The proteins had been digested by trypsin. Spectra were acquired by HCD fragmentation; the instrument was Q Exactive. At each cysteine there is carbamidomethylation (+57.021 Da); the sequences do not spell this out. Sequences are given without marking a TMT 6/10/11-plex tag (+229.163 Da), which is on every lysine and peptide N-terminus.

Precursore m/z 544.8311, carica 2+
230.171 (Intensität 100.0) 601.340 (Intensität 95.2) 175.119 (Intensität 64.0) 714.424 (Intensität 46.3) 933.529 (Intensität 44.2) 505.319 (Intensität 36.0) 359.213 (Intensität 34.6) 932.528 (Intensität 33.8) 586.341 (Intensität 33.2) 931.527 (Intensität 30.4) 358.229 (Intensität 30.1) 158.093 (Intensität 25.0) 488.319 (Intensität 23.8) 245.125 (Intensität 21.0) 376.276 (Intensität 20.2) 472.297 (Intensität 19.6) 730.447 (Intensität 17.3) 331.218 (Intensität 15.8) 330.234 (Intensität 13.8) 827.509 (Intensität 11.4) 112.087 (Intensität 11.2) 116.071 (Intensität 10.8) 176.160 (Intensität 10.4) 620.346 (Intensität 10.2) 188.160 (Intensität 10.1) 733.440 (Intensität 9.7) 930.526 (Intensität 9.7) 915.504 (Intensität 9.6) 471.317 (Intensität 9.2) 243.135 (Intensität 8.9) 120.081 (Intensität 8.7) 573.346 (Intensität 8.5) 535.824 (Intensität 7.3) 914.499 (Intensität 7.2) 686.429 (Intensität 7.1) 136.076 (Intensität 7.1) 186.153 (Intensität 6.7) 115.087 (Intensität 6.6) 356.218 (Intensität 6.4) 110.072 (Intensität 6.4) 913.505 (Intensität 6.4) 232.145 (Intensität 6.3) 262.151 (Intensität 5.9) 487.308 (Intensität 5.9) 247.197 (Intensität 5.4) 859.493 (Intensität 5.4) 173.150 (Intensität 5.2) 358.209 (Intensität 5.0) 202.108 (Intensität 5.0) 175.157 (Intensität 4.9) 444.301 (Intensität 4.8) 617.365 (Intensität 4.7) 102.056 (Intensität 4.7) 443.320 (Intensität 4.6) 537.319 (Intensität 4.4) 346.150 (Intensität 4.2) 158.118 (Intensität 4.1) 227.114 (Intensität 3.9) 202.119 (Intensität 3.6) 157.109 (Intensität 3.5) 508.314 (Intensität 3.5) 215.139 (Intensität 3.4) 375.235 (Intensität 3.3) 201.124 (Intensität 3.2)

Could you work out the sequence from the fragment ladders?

Precursor record: m/z 544.8311 | charge 2+ | neutral mass 1087.648 Da.

From a start of water plus a proton (19.018), the y ions read from the C-terminal end:
y1 175.119: +156.101 = R
y2 262.151: +87.032 = S
y3 375.235: +113.084 = L/I
y4 488.319: +113.084 = L/I
y5 617.365: +129.046 = E
y6 730.447: +113.082 = L/I
How far from the last y ion to MH+? 358.21 = E with the terminal +229.16

Beginning at a proton (1.007), read the b ions from the N-terminus:
b1 359.213: +358.206 = E with the terminal +229.16
b2 472.297: +113.084 = L/I
b3 601.340: +129.043 = E
b4 714.424: +113.084 = L/I
b5 827.509: +113.085 = L/I
Step from the final b ion to the whole peptide (MH+ - H2O): 243.14 = perhaps R + S (order unknown)

For the matched peptide, ELEILSR, the calculated mass is 1087.644 Da. Caveat: nothing in these steps tells L from I.

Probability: 0.99
Fragment annotation: 102.056 Imm-E; 112.087 Imm-R-NH3; 157.109 y1-H2O; 158.093 y1-NH3; 175.119 y1; 201.124 LS internal; 215.139 LE-CO internal; 230.171 cleaved tag; 243.135 LE internal; 245.125 y2-NH3; 262.151 y2; 331.218 a1; 356.218 LEI internal; 358.209 y3-NH3; 359.213 b1; 375.235 y3; 444.301 a2; 472.297 b2; 488.319 y4; 535.824 prec-H2O++; 573.346 a3; 601.340 b3; 617.365 y5; 686.429 a4; 714.424 b4; 730.447 y6; 827.509 b5